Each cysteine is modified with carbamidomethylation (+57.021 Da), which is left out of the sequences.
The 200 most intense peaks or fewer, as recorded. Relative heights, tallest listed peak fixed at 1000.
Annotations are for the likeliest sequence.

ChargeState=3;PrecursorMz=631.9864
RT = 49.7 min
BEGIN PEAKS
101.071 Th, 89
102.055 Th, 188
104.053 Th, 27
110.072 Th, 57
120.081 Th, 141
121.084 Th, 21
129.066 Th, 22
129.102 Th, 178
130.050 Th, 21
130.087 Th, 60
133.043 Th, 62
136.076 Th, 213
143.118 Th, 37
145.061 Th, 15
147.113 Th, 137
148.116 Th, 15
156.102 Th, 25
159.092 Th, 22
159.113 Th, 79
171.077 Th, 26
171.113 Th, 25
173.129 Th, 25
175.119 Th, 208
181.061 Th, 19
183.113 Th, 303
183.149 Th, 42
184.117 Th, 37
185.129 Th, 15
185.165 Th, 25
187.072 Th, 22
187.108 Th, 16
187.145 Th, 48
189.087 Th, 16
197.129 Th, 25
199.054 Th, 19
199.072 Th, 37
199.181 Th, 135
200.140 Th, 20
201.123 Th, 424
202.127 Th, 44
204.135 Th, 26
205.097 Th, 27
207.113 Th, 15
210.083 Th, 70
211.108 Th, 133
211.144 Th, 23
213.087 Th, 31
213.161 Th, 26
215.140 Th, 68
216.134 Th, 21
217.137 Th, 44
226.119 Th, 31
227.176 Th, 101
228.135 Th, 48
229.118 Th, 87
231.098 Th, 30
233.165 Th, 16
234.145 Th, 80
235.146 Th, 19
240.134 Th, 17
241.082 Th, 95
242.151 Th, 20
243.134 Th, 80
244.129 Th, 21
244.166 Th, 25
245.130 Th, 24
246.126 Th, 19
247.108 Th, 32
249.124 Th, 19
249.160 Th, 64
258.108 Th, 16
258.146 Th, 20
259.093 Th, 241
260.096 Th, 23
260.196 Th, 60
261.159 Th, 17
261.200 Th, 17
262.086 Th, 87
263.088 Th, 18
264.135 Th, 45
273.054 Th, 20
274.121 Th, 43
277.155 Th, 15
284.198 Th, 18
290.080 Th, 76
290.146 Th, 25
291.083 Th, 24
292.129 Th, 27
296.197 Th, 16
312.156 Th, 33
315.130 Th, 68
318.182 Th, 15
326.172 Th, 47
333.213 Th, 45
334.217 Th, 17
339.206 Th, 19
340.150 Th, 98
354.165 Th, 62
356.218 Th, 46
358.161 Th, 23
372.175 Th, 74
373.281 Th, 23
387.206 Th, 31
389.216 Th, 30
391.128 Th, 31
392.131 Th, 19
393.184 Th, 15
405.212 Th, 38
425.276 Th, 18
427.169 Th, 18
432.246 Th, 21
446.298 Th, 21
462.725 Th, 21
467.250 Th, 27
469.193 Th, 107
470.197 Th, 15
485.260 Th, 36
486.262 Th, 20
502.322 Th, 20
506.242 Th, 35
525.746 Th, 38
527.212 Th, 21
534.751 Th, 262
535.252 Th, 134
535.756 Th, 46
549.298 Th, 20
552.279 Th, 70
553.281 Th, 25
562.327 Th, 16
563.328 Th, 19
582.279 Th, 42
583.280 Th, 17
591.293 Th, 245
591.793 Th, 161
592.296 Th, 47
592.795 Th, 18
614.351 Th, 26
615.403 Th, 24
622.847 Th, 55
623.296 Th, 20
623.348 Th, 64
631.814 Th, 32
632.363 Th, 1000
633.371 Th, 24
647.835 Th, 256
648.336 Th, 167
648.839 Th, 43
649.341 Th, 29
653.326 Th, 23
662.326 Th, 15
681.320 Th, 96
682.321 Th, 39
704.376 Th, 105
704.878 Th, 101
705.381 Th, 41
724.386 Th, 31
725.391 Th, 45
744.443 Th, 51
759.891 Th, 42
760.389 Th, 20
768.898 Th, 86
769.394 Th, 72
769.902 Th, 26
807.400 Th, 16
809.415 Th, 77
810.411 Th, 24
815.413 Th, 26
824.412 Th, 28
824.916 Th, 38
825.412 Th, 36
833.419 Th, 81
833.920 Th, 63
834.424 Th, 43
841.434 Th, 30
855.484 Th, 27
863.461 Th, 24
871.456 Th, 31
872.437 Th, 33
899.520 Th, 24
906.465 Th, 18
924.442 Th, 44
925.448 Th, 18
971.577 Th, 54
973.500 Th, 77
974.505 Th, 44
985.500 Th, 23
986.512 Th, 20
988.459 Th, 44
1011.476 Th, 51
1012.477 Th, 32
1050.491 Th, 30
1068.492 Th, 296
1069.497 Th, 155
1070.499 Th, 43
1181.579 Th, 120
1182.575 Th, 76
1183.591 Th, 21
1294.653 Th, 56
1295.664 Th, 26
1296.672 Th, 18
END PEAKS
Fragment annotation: 175.119 y1, 290.146 y2, 389.216 y3, 552.279 y4, 681.320 y5, 809.415 y6, 405.212 y6^2, 924.442 y7, 462.725 y7^2, 1011.476 y8, 506.242 y8^2, 1068.492 y9, 534.751 y9^2, 1181.579 y10, 591.293 y10^2, 1294.653 y11, 647.835 y11^2, 704.376 y12^2, 768.898 y13^2, 833.419 y14^2, 229.118 b2, 358.161 b3, 1050.491 y9-18, 525.746 y9-18^2, 759.891 y13-18^2, 824.412 y14-18^2, 211.108 b2-18, 340.150 b3-18, 469.193 b4-18, 582.279 b5-18, 102.055 a1, 201.123 a2, 143.118 LG-28 internal, 145.061 GS internal, 171.113 LG internal, 199.181 IL-28 internal, 215.140 EI-28 internal, 216.134 DK-28 internal, 227.176 IL internal, 231.098 EE-28 internal, 240.134 KE-18 internal, 241.082 EE-18 internal, 243.134 EI internal, 244.129 DK internal, 258.146 KE internal, 259.093 EE internal, 284.198 LLG internal, 354.165 EEI-18 internal, 356.218 EIL internal, 372.175 EEI internal, 485.260 EEIL internal, 136.076 Y immonium, 202.127 a2+i, 260.096 EE internal+i, 470.197 b4-18+i, 486.262 EEIL internal+i, 535.252 y9^2+i, 535.756 y9^2+2i, 553.281 y4+i, 583.280 b5-18+i, 591.793 y10^2+i, 592.296 y10^2+2i, 592.795 y10^2+3i, 648.336 y11^2+i, 648.839 y11^2+2i, 649.341 y11^2+3i, 682.321 y5+i, 704.878 y12^2+i, 705.381 y12^2+2i, 760.389 y13-18^2+i, 769.394 y13^2+i, 769.902 y13^2+2i, 810.411 y6+i, 824.916 y14-18^2+i, 825.412 y14-18^2+2i, 833.920 y14^2+i, 834.424 y14^2+2i, 925.448 y7+i, 1012.477 y8+i, 1069.497 y9+i, 1070.499 y9+2i, 1182.575 y10+i, 1295.664 y11+i, 1296.672 y11+2i
Interpretation: EVEEILLGSDKEYVDR - 0.99
Monoisotopic mass: 1892.9367 Da; Intensity explained: 55%; Precursor neutral mass: 1892.937 Da

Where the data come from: The digestion used trypsin. The data come from Q Exactive HF.